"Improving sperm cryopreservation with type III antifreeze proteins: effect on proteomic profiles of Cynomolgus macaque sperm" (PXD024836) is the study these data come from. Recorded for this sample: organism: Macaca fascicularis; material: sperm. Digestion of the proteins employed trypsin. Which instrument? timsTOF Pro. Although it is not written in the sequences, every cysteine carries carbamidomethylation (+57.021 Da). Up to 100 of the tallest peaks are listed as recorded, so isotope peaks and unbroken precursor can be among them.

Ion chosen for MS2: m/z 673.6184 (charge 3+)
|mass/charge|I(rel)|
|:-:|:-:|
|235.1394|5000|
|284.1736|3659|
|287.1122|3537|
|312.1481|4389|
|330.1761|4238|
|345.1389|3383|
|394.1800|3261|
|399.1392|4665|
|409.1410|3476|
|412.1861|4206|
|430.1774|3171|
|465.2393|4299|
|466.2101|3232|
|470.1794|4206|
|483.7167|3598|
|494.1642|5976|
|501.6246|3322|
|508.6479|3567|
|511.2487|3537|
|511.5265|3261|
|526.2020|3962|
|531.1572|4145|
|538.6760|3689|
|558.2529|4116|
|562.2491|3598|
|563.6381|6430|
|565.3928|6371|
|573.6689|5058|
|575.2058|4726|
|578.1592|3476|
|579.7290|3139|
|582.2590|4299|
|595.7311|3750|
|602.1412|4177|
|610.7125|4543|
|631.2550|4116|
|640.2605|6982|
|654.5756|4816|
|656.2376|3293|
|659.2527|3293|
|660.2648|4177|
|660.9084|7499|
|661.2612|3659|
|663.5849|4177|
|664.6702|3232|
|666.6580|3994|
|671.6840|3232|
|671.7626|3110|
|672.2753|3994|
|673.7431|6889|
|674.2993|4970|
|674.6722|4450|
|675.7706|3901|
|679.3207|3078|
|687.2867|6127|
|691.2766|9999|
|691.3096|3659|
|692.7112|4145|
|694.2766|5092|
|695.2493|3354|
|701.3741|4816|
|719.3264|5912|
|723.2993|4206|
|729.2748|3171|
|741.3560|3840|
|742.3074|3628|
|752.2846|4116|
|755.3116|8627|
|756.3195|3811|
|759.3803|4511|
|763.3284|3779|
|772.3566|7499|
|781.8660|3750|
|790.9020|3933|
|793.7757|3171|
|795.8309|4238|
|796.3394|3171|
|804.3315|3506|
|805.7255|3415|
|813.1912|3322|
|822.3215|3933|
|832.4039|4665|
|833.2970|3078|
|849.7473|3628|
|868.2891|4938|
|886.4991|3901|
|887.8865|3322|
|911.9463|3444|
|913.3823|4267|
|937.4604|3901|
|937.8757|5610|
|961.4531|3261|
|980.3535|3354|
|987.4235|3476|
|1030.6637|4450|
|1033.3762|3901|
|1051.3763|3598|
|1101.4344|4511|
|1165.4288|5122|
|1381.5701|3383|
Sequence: FTYVTELNNDMEMM(+15.99)HK
Confidence: 0.55
Other candidates: FTYVTELNNDMEM(+15.99)MHK (prob. 0.40)
Observed mass: 2017.833 Da
Fragment assignments for the first candidate:
284.1736 y2
562.2491 y4
691.2766 y5
822.3215 y6
1051.3763 y8
526.2020 y8^2
1165.4288 y9
804.3315 y13^2
412.1861 b3
511.2487 b4
741.3560 b6
1033.3762 y8-H2O
1101.4344 y9-CH4SO
631.2550 y10-NH3^2
795.8309 y13-NH3^2
394.1800 b3-H2O
796.3394 y13-NH3^2 iso1